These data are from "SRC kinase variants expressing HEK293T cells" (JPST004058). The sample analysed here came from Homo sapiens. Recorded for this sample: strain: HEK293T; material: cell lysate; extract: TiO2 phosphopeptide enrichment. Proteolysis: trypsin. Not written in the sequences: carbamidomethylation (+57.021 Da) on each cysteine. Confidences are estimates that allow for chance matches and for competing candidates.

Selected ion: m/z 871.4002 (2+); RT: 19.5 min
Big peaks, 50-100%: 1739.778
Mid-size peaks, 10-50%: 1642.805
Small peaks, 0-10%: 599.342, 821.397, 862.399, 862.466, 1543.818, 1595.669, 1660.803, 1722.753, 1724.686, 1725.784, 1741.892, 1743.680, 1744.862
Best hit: KIEIDNKVS(ph)DEEDK
Estimated confidence: 0.60
Other possibilities: something else (confidence 0.40)
Observed mass: 1740.786 Da
Fragment annotation:
599.342  b5
1595.669  b13
862.399  precursor-H2O^2